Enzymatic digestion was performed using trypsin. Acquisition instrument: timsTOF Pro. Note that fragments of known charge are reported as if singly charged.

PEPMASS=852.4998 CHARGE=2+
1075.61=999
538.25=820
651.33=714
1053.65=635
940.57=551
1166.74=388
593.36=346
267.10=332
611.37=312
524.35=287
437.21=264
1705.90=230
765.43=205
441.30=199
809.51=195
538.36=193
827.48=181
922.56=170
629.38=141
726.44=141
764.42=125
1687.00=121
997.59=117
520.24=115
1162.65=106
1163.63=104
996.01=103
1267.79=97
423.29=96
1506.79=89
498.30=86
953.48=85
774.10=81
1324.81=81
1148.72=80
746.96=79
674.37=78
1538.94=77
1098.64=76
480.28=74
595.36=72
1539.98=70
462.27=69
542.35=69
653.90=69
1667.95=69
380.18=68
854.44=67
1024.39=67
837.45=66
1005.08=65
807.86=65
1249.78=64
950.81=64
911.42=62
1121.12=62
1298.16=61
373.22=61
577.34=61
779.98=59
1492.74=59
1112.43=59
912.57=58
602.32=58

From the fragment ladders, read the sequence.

The precursor appears at m/z 852.4998 with charge 2+; its neutral mass is 1702.985 Da.

y series, reading in from the C-terminus, initial value water plus a proton (19.018):
y2 267.10: +248.08 = tentatively M(+15.99) + T, order unknown
y3 380.18: +113.08 = L/I
y4 437.21: +57.03 = G
y5 538.25: +101.04 = T
y6 651.33: +113.08 = L/I
y7 764.42: +113.09 = L/I
y 1075.61: +311.19 = unidentified residues
y 1162.65: +87.04 = S
How far from the last y ion to MH+? 541.34 = unidentified residues

b ions read from the N-terminal end; the starting point is a proton (1.007):
b 441.30: +440.29 = unidentified residues
b 542.35: +101.05 = T
b 629.38: +87.03 = S
b 726.44: +97.06 = P
b 940.57: +214.13 = tentatively L/I + T, order unknown
b 1053.65: +113.08 = L/I
b 1166.74: +113.09 = L/I
b 1267.79: +101.05 = T
b 1324.81: +57.02 = G
b 1538.94: +214.13 = tentatively L/I + T, order unknown
From the end of the b ladder to the whole peptide (MH+, less water): 147.04 = M(+15.99)

Across the two ladders, b 1538.94 to the complement of y 267.10: 101.04 = T

From these steps alone: [440.29]TSP[214.13]LLTGLTM[+15.9949]. Any L could be I.

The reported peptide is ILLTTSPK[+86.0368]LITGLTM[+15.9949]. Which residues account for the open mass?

440.29 = ILLT (calculated 440.300)
214.13 = K[+86.0368] (calculated 214.132)
The peptide's calculated mass is 1702.979 Da.

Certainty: 90%
Peak labels: 1075.61 -> y9+, 538.25 -> y5+, 651.33 -> y6+, 1053.65 -> b9+, 940.57 -> b8+, 1166.74 -> b10+, 267.10 -> y2+, 611.37 -> b6-H2O+, 524.35 -> b5-H2O+, 437.21 -> y4+, 441.30 -> b4+, 538.36 -> int. PK[+86.0368]LI, 922.56 -> b8-H2O+, 629.38 -> b6+, 726.44 -> b7+, 764.42 -> y7+, 520.24 -> y5-H2O+, 1162.65 -> y10+, 1267.79 -> b11+, 423.29 -> b4-H2O+, 1324.81 -> b12+, 1148.72 -> b10-H2O+, 1538.94 -> b14+, 1098.64 -> y10-CH4SO+, 542.35 -> b5+, 653.90 -> b12-H2O++, 380.18 -> y3+, 1249.78 -> b11-H2O+, 912.57 -> a8+